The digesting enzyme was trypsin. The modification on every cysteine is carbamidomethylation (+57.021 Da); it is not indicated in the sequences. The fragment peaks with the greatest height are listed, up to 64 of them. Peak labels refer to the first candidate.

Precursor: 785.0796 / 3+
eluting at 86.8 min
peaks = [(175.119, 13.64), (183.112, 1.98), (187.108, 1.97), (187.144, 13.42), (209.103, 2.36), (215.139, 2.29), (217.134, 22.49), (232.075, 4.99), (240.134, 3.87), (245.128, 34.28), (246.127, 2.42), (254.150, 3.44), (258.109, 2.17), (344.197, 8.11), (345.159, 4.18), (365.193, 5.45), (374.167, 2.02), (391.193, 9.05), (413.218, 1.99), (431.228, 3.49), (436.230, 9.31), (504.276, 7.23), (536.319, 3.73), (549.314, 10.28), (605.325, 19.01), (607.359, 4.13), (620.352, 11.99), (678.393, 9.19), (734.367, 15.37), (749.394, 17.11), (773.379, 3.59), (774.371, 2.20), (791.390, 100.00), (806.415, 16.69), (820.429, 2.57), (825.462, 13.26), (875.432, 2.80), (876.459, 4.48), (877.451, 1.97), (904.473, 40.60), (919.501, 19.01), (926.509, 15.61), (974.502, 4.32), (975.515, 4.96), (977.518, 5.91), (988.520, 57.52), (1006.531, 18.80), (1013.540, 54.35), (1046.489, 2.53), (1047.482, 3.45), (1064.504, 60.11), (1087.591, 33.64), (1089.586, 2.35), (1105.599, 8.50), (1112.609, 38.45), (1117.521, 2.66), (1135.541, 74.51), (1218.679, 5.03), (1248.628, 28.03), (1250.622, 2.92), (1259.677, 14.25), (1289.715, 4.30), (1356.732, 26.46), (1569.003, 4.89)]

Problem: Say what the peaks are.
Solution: 175.119 (y1), 391.193 (y3), 504.276 (y4), 605.325 (y5), 734.367 (y6), 791.390 (y7), 904.473 (y8), 1064.504 (y9), 1135.541 (y10), 1248.628 (y11), 365.193 (b3), 436.230 (b4), 549.314 (b5), 620.352 (b6), 749.394 (b7), 806.415 (b8), 919.501 (b9), 1006.531 (b10), 1105.599 (b11), 1218.679 (b12), 1289.715 (b13), 374.167 (y3-NH3), 773.379 (y7-H2O), 1046.489 (y9-H2O), 1047.482 (y9-NH3), 1117.521 (y10-H2O), 988.520 (b10-H2O), 1087.591 (b11-H2O), 187.108 (int(SV)), 209.103 (int(HA)), 232.075 (int(AC)), 258.109 (int(AEG)), 345.159 (int(IAC))

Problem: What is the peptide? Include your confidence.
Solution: VQHALAEGLSVIACIGETLSER
Conf.: near certain, 99%
Lower-ranked matches: none
Further peaks fit a co-eluting peptide: TIPFVSTFAAFLTR (2+), giving 215.139 (b2), 536.319 (y4), 607.359 (y5), 678.393 (y6), 825.462 (y7), 926.509 (y8), 1013.540 (y9), 1112.609 (y10), 1259.677 (y11), 1356.732 (y12)